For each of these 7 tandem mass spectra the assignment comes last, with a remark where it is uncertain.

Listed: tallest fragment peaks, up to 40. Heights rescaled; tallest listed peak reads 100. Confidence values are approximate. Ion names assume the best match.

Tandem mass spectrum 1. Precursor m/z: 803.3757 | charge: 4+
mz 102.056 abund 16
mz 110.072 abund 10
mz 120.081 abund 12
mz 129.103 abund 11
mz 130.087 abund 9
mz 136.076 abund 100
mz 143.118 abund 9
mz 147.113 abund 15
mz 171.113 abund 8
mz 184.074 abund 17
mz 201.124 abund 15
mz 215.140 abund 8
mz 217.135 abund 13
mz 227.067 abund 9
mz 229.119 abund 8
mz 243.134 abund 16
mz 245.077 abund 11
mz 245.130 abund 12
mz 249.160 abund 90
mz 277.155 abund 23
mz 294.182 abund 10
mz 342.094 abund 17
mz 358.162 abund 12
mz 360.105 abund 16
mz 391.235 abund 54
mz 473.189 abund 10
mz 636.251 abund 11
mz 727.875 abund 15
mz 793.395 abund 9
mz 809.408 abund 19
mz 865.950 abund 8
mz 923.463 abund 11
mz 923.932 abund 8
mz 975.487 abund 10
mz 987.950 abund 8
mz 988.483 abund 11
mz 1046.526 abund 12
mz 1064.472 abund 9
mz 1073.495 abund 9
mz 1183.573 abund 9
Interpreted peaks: 147.11 -> y1 +K; 294.18 -> y2 +F; 391.24 -> y3 +P; 727.88 -> y13++; 809.41 -> y14++ +Y; 865.95 -> y15++ +L; 923.46 -> y16++ +D; 277.16 -> b2 +YI; 636.25 -> b5 +EDD; 129.10 -> y1-H2O; 130.09 -> y1-NH3; 249.16 -> a2; 143.12 -> internal GL-CO; 171.11 -> internal GL; 201.12 -> internal DL-CO; 215.14 -> internal IE-CO; 217.14 -> internal PF-CO; 227.07 -> internal ED-H2O; 229.12 -> internal DL; 243.13 -> internal IE; 245.08 -> internal ED; 245.13 -> internal PF; 342.09 -> internal EDD-H2O; 358.16 -> internal IED; 360.11 -> internal EDD; 473.19 -> internal IEDD; 102.06 -> imm. E; 110.07 -> imm. H; 120.08 -> imm. F; 136.08 -> imm. Y
Candidates, best first:
1) YIEDDLEADGLEDLYAEAHAAIREDPFK selected as M+2, 90%
Stretches of unproven order: Y1-I2, E3-D5, L6-E12, A16-D25

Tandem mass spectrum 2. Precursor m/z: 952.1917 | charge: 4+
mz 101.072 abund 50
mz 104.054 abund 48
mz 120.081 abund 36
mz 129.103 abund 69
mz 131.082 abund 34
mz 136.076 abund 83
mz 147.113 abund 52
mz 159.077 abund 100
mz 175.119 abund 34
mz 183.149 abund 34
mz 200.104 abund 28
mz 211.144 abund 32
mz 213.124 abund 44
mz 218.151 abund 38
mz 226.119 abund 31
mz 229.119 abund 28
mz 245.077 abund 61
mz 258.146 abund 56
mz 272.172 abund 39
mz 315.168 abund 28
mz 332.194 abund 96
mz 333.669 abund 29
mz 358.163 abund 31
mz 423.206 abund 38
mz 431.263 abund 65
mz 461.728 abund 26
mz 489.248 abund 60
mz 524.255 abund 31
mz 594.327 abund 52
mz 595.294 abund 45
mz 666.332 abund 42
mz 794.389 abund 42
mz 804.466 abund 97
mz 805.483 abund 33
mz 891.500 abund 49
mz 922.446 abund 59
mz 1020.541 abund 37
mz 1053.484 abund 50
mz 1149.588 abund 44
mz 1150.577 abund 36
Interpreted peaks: 147.11 -> y1 +K; 218.15 -> y2 +A; 332.19 -> y3 +N; 431.26 -> y4 +V; 594.33 -> y5 +Y; 804.47 -> y7 +PL; 891.50 -> y8 +S; 1020.54 -> y9 +E; 1149.59 -> y10 +E; 159.08 -> b2 +SA; 258.15 -> b3 +V; 129.10 -> y1-H2O; 315.17 -> y3-NH3; 131.08 -> a2; 183.15 -> internal PL-CO; 200.10 -> internal AQ; 211.14 -> internal PL; 226.12 -> internal PQ; 229.12 -> internal VE; 358.16 -> internal VEE; 423.21 -> internal PPPM; 524.26 -> internal PPPMT; 595.29 -> internal PPPMTA; 101.07 -> imm. Q; 104.05 -> imm. M; 136.08 -> imm. Y
Candidates, best first:
1) SAVPPPMTAAQQM[+15.9949]PPPQS[+79.9663]PEMASGAVEESPLYVNAK selected as M+2, 25%
2) SAVPPPM[+15.9949]TAAQQMPPPQS[+79.9663]PEMASGAVEESPLYVNAK selected as M+2, 25%
3) SAVPPPMTAAQQMPPPQS[+79.9663]PEM[+15.9949]ASGAVEESPLYVNAK selected as M+2, 25%
4) SAVPPPMT[+79.9663]AAQQM[+15.9949]PPPQSPEMASGAVEESPLYVNAK selected as M+2, 5%
5) something else, 20%
The fragments leave the site open.

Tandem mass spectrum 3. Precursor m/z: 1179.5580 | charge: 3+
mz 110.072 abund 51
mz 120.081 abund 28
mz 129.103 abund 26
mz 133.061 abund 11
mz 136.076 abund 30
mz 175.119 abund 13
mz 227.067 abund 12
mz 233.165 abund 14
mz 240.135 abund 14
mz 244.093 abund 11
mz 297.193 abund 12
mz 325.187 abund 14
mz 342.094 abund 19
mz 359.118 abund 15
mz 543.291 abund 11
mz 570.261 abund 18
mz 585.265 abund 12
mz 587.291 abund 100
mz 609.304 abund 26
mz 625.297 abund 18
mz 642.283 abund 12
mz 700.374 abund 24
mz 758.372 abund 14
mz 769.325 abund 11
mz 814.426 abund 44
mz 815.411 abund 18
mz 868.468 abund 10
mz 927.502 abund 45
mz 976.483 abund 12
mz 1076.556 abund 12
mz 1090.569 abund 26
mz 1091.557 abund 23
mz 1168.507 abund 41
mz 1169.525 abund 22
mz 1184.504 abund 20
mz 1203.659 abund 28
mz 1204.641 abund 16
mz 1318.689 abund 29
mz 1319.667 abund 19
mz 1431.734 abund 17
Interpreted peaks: 175.12 -> y1 +R; 587.29 -> y5; 700.37 -> y6 +L; 814.43 -> y7 +N; 927.50 -> y8 +I; 1090.57 -> y9 +Y; 1203.66 -> y10 +L; 1318.69 -> y11 +D; 570.26 -> y5-NH3; 227.07 -> b2-H2O; 342.09 -> b3-H2O; 244.09 -> internal DQ; 325.19 -> internal NLP; 359.12 -> internal DDQ; 110.07 -> imm. H; 136.08 -> imm. Y
Candidates, best first:
1) EDDQKSEYSLTQHLANN[+0.9840]MIDLYINLPSNNR, 30%
2) EDDQKSEYSLTQHLAN[+0.9840]NMIDLYINLPSNNR, 25%
3) EDDQKSEYSLTQHLANNMIDLYINLPSNNR selected as M+1, 20%
4) EDDQ[+0.9840]KSEYSLTQHLANNMIDLYINLPSNNR, 5%
5) something else, 20%
Deamidation and a 13C precursor both add about 1 Da.

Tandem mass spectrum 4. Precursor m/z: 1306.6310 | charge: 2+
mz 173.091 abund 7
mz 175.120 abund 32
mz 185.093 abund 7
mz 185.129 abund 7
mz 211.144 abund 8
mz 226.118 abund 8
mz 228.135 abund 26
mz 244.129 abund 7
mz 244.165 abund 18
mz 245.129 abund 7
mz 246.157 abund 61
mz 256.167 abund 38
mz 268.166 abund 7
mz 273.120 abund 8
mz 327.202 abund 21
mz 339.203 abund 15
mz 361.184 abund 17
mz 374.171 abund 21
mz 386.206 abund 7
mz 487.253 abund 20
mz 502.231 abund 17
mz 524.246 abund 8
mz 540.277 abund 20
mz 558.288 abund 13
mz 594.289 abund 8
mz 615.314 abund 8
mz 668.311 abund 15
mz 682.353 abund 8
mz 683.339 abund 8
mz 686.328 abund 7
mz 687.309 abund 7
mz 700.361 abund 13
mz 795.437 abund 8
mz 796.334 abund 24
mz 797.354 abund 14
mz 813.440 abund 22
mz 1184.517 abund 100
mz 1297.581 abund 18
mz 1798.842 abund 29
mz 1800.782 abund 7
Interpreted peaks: 175.12 -> y1 +R; 246.16 -> y2 +A; 361.18 -> y3 +D; 796.33 -> y6 +C[+57.0215]FQ; 1184.52 -> y9 +PYQ; 1297.58 -> y10 +L; 1798.84 -> y14; 256.17 -> b3 +AAL; 327.20 -> b4 +A; 700.36 -> b8; 813.44 -> b9 +L; 682.35 -> b8-H2O; 683.34 -> b8-NH3; 795.44 -> b9-H2O; 173.09 -> internal AT; 185.13 -> internal AL; 211.14 -> internal LP; 228.14 -> internal NL; 245.13 -> internal PF; 273.12 -> internal TGN; 339.20 -> internal QLP; 374.17 -> internal PFE; 386.21 -> internal TGNL; 487.25 -> internal LPFE; 502.23 -> internal PFEQ; 615.31 -> internal PFEQL
Candidates, best first:
1) AALATTGNLPFEQLPYQC[+57.0215]FQDAR selected as M+1, 90%
Stretches of unproven order: A1-L3, T5-N8, P10-Q13, P15-Q17, C18-Q20

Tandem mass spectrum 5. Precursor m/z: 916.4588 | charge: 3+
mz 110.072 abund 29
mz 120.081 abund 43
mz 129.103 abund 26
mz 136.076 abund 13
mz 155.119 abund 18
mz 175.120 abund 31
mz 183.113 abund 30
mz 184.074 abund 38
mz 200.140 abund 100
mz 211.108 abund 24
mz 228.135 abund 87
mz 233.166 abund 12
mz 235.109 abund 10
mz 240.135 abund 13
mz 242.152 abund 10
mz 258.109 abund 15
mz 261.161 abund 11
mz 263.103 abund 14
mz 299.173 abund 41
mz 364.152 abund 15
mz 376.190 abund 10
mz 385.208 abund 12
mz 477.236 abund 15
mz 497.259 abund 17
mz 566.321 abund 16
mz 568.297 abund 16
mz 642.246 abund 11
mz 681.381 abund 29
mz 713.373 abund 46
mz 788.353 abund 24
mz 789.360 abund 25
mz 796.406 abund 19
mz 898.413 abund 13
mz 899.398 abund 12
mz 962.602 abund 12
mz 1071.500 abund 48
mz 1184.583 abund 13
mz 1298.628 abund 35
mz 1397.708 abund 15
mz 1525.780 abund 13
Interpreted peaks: 175.12 -> y1 +R; 497.26 -> y4 +ANH; 568.30 -> y5 +A; 681.38 -> y6 +L; 796.41 -> y7 +D; 1071.50 -> y10 +GSM; 1184.58 -> y11 +I; 1298.63 -> y12 +N; 1397.71 -> y13 +V; 1525.78 -> y14 +Q; 228.14 -> b2 +NL; 299.17 -> b3 +A; 211.11 -> b2-NH3; 200.14 -> a2; 233.17 -> internal FL-CO; 235.11 -> internal DF-CO; 242.15 -> internal IQ; 258.11 -> internal AAD; 261.16 -> internal FL; 263.10 -> internal DF; 364.15 -> internal TDF; 376.19 -> internal DFL; 477.24 -> internal DFLT; 110.07 -> imm. H; 120.08 -> imm. F
Candidates, best first:
1) NLAADFLTDFIQVNIGSMDLAANHR selected as M+1, 98%
Stretches of unproven order: N1-L2, A4-I11, G16-M18, A22-H24

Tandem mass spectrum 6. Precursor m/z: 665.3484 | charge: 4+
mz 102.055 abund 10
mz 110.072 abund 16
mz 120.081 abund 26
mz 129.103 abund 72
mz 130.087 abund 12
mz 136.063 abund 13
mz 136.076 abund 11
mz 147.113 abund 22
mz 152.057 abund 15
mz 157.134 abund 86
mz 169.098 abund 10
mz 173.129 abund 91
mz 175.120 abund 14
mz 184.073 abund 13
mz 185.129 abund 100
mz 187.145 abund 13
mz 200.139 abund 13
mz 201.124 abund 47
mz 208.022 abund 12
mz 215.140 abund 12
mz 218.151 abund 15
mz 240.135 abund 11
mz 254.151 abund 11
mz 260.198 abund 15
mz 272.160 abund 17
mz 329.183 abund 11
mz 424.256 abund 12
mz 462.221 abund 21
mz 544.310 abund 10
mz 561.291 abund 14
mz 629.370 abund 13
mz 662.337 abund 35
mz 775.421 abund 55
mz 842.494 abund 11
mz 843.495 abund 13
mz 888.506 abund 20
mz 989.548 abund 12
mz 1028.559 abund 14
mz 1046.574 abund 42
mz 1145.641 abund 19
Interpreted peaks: 147.11 -> y1 +K; 218.15 -> y2 +A; 462.22 -> y4 +DE; 129.10 -> y1-H2O; 130.09 -> y1-NH3; 200.14 -> y2-H2O; 201.12 -> y2-NH3; 329.18 -> y3-H2O; 102.06 -> imm. E; 110.07 -> imm. H; 120.08 -> imm. F
Candidates, best first:
1) ATTGLGLRSRAINFITNNASHDEAK selected as M+1, 35%
2) something else, 65%

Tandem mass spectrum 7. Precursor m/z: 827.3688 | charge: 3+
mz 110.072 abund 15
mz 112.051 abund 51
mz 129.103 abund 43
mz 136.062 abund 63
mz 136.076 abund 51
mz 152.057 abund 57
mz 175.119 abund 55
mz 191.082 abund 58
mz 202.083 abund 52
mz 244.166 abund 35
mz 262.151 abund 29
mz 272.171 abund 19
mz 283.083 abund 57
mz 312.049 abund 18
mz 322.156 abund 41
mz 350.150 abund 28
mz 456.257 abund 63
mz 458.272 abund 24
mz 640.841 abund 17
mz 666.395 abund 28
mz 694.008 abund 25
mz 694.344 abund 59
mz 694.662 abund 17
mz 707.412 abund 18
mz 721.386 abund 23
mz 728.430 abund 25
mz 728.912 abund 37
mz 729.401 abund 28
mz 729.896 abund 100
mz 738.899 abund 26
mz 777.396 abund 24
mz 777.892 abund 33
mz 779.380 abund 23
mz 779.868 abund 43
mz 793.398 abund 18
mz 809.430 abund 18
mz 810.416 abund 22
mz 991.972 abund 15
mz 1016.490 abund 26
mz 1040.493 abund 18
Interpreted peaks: 175.12 -> y1 +R; 262.15 -> y2 +S; 640.84 -> y11++; 793.40 -> y14++ +SMS; 202.08 -> b2 +SN; 991.97 -> y19-H3PO4++; 1040.49 -> y20-H3PO4++
Candidates, best first:
1) SNVPPSS[+79.9663]SGSMSPQSPIRPNESR selected as M+2, 25%
2) SNVPPSSS[+79.9663]GSMSPQSPIRPNESR selected as M+2, 20%
3) SNVPPS[+79.9663]SSGSMSPQSPIRPNESR selected as M+2, 15%
4) SN[+0.9840]VPPS[+79.9663]SSGSMSPQSPIRPNESR selected as M+1, 10%
5) something else, 30%

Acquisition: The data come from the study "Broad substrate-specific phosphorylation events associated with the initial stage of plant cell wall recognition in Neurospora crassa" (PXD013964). The biological source of the sample is Neurospora crassa. Protein digestion was performed with trypsin. Data acquired on Q Exactive.